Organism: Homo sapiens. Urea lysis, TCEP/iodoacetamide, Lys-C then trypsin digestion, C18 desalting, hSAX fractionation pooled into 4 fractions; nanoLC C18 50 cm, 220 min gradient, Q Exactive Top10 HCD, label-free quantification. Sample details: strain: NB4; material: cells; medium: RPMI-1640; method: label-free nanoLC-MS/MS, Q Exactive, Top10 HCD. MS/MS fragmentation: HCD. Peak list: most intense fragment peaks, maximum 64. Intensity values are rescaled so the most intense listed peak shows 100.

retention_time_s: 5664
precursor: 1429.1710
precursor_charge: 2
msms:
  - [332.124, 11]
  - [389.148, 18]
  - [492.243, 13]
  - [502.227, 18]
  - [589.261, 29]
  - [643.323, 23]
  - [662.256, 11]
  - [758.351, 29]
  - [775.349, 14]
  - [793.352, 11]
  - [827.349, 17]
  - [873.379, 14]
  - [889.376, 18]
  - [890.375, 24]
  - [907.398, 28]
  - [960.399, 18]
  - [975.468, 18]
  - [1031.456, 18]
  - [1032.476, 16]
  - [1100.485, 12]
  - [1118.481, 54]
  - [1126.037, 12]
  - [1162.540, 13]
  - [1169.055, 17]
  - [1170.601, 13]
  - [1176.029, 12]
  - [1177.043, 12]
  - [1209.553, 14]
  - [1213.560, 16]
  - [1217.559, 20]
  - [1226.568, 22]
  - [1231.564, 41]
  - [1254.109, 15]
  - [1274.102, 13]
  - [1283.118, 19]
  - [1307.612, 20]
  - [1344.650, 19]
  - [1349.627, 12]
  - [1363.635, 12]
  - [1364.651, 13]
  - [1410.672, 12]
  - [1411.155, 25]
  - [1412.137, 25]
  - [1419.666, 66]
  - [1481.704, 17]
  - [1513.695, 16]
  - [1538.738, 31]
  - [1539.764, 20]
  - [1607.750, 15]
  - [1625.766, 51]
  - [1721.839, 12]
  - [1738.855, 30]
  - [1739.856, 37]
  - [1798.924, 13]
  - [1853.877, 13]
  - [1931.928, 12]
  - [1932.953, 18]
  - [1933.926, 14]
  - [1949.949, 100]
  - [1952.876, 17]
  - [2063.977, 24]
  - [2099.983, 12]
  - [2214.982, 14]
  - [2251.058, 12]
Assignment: EGYGLSWNPNLSGHLLSASDDHTIC(+57.02)L isolated at M+1
Assignment confidence: 0.90
Alternatives: none close
PTMs: carbamidomethylation on C25
Elemental formula: C124H186N34O42S
Calculated mass: 2855.3185 Da
Matched intensity: 72%
Backbone bonds with an ion: 19 of 25
Protein: Histone-binding protein RBBP4 (RBBP4, Q09028)
Protein positions: 179-204
Protein's organism: Homo sapiens
Peak identities: 1949.949 y(18), 1419.666 precursor-H2O++, 1118.481 b(10), 1625.766 b(15), 1231.564 b(11), 1739.856 b(16) iso1, 1538.738 y(14), 1738.855 b(16), 589.261 b(6)-H2O, 758.351 y(6), 907.398 b(8), 890.375 b(8)-NH3, 2063.977 y(19), 643.323 y(5), 1226.568 b(23)++, 1217.559 b(23)-H2O++, 1283.118 b(24)++, 1344.650 y(12), 389.148 b(4)-H2O, 1031.456 y(9), 502.227 b(5)-H2O, 960.399 y(8), 889.376 b(8)-H2O, 975.468 y(18)++, 1169.055 y(21)++, 1481.704 y(13), 1032.476 y(19)++, 1213.560 b(11)-H2O, 1607.750 b(15)-H2O, 1254.109 y(23)++, 775.349 b(7)-H2O, 873.379 y(7), 1274.102 b(24)-H2O++, 1721.839 b(16)-NH3, 1176.029 b(22)++, 1931.928 y(18)-H2O, 1100.485 b(10)-H2O, 793.352 b(7), 332.124 b(3)-H2O